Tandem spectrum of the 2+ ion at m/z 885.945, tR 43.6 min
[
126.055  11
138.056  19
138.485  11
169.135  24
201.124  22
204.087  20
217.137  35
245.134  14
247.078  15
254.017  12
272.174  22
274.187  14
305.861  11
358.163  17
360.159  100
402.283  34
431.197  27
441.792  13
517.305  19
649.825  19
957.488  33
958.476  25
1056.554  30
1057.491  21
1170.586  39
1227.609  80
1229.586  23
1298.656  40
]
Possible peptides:
1) IMDIAGNVNYYDVRK 99%
Formula: C78H123N21O24S
Monoisotopic mass: 1769.8771 Da
Intensity explained: 63%
Bond coverage: 9 of 14
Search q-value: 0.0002
Identified fragments: 402.28: y3 +VRK | 517.31: y4 +D | 957.49: y7 +NYY | 1056.55: y8 +V | 1170.59: y9 +N | 1227.61: y10 +G | 1298.66: y11 +A | 649.83: y11 2+ | 245.13: b2 +IM | 360.16: b3 +D | 217.14: a2 | 431.20: int MDIA

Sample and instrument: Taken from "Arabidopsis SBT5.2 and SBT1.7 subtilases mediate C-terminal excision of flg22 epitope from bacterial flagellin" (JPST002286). Sample conditions: organism: Arabidopsis thaliana; strain: Columbia; material: submerged culture medium; genotype: wild type; medium: B5 liquid medium with 1% sucrose; extract: Lys-C/trypsin digest. Proteolytic enzyme: trypsin. Note that the data were acquired on Q Exactive with HCD fragmentation.